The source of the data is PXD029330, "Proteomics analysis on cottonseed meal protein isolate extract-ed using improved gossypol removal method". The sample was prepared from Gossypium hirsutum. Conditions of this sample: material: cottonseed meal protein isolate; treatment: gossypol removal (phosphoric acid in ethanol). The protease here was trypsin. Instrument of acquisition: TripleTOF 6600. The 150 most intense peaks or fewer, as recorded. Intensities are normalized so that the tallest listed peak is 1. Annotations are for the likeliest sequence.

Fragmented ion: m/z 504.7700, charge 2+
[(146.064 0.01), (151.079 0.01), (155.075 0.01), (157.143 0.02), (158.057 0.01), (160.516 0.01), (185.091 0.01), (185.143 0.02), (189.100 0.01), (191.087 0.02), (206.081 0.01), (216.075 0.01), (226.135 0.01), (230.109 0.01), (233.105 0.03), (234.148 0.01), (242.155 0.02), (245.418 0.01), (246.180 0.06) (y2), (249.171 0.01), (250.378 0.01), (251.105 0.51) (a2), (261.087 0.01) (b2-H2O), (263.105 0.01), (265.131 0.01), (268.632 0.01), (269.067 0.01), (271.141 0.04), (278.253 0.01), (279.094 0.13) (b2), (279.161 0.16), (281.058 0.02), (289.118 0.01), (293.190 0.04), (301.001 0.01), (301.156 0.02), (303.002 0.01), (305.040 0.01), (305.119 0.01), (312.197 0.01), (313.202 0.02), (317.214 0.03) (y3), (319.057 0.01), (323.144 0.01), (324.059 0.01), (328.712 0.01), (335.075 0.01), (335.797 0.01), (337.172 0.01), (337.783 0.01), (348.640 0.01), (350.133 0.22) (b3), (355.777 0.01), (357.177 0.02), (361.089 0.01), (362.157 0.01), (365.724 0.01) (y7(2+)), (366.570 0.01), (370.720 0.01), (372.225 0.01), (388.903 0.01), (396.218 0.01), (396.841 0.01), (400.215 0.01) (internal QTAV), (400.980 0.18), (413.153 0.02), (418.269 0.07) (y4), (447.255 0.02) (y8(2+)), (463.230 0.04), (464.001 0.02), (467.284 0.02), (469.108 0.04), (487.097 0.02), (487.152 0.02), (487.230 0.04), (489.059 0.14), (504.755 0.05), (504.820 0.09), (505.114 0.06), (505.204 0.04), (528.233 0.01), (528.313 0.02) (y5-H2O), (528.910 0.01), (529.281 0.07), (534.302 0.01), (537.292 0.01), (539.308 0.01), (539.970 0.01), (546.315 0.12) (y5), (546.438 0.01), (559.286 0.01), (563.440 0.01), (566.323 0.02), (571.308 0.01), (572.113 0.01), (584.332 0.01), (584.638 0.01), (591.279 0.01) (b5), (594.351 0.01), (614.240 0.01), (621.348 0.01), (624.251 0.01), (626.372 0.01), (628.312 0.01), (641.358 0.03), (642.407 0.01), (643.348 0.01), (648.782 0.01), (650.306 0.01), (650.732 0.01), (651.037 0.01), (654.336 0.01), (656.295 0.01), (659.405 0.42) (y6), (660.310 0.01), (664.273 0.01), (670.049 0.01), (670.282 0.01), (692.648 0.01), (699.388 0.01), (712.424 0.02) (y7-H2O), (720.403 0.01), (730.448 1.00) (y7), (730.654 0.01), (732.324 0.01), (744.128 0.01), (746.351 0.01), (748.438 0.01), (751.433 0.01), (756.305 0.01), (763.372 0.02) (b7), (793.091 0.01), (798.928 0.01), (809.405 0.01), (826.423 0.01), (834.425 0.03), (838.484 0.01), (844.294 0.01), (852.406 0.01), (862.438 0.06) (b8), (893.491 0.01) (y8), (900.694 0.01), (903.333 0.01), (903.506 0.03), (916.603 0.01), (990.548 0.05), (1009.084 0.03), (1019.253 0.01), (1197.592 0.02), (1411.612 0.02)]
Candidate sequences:
1. DYALQTAVK (very high)
Calculated monoisotopic mass: 1007.5288 Da; Precursor error: -3.3 ppm; Explained intensity: 55%; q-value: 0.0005; Neutral mass: 1007.525 Da